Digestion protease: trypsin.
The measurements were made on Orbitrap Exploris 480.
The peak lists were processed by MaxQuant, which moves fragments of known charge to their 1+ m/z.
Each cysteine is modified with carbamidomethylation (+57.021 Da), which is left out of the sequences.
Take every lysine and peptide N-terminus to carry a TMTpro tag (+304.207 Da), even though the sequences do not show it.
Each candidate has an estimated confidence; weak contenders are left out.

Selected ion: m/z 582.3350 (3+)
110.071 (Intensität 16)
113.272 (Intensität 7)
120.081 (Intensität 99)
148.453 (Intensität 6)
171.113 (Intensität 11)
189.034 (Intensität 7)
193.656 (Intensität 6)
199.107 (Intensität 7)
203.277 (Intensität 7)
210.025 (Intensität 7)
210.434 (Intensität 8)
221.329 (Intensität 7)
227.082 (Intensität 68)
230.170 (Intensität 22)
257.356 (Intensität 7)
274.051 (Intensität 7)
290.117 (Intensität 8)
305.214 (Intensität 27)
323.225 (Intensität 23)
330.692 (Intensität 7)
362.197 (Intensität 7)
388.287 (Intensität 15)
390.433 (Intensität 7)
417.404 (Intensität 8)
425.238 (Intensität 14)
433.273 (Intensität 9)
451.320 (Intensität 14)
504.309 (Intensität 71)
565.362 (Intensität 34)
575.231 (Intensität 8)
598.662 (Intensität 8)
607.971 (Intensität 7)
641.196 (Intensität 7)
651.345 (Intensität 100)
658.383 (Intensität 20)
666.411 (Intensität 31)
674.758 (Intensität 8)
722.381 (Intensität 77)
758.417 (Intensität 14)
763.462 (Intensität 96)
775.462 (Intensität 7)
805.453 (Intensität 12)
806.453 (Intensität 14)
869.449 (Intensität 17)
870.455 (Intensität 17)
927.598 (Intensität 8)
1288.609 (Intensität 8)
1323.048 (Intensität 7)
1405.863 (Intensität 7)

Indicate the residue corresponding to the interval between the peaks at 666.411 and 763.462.
Difference 97.051, in line with proline (P) (residue mass 97.053).

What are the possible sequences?
QAM[Oxidation]AFIPTNK
Match probability: 0.99

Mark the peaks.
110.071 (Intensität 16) n/a
113.272 (Intensität 7) n/a
120.081 (Intensität 99) imm F
148.453 (Intensität 6) n/a
171.113 (Intensität 11) int. PT-CO
189.034 (Intensität 7) n/a
193.656 (Intensität 6) n/a
199.107 (Intensität 7) int. PT
203.277 (Intensität 7) n/a
210.025 (Intensität 7) n/a
210.434 (Intensität 8) n/a
221.329 (Intensität 7) n/a
227.082 (Intensität 68) n/a
230.170 (Intensität 22) n/a
257.356 (Intensität 7) n/a
274.051 (Intensität 7) n/a
290.117 (Intensität 8) int. AM[Oxidation]A
305.214 (Intensität 27) intact tag
323.225 (Intensität 23) n/a
330.692 (Intensität 7) n/a
362.197 (Intensität 7) n/a
388.287 (Intensität 15) n/a
390.433 (Intensität 7) n/a
417.404 (Intensität 8) n/a
425.238 (Intensität 14) n/a
433.273 (Intensität 9) b1
451.320 (Intensität 14) y1
504.309 (Intensität 71) b2
565.362 (Intensität 34) y2
575.231 (Intensität 8) n/a
598.662 (Intensität 8) n/a
607.971 (Intensität 7) n/a
641.196 (Intensität 7) n/a
651.345 (Intensität 100) b3
658.383 (Intensität 20) b4-CH4SO
666.411 (Intensität 31) y3
674.758 (Intensität 8) n/a
722.381 (Intensität 77) b4
758.417 (Intensität 14) n/a
763.462 (Intensität 96) y4
775.462 (Intensität 7) n/a
805.453 (Intensität 12) b5-CH4SO
806.453 (Intensität 14) n/a
869.449 (Intensität 17) b5
870.455 (Intensität 17) b5 M+1
927.598 (Intensität 8) n/a
1288.609 (Intensität 8) n/a
1323.048 (Intensität 7) n/a
1405.863 (Intensität 7) n/a

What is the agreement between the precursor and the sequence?
The m/z calculates to 582.3352, so the error is -0.4 ppm.

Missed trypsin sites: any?
Missed cleavages: none.